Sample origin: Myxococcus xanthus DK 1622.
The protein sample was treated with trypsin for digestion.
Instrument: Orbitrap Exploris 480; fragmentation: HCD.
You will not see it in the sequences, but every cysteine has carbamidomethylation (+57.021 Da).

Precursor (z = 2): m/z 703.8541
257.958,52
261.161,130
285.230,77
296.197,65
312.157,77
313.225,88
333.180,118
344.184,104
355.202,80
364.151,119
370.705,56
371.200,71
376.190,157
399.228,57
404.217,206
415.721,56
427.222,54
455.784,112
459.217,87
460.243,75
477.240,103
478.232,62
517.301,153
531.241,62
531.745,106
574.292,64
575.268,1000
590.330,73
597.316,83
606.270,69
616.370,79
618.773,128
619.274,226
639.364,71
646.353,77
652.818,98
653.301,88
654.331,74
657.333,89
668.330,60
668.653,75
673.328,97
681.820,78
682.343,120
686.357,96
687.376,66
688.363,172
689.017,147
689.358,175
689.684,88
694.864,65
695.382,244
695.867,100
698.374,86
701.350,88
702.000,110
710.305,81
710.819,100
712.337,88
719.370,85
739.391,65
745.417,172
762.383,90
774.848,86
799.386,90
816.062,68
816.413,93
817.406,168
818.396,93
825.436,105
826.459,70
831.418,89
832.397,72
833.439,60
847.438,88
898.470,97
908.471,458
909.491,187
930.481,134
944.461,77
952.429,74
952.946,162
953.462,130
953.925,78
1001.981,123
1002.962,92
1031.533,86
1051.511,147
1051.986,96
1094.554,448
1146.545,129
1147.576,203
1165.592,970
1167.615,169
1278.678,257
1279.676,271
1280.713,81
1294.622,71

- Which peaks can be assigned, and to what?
  575.268 is y5, 688.363 is y6 +I, 817.406 is y7 +E, 930.481 is y8 +L, 1031.533 is y9 +T, 1146.545 is y10 +D, 261.161 is b2 +LF, 376.190 is b3 +D, 477.240 is b4 +T, 590.330 is b5 +L, 719.370 is b6 +E, 799.386 is y7-H2O, 459.217 is b4-H2O, 701.350 is b6-H2O, 694.864 is parent-H2O++, 344.184 is int(TLE), 355.202 is int(PKE), 364.151 is int(FDT)

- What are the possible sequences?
  - LFDTLEIPKESD	99%

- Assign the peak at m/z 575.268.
  The ion at m/z 575.268 is y5, corresponding to the last 5 residues (PKESD), charge 1+.

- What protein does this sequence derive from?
  Uncharacterized protein (MXAN_5288, Q1D1N3), residues 206 to 217.

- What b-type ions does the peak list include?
  b2, b3, b4, b5 and b6.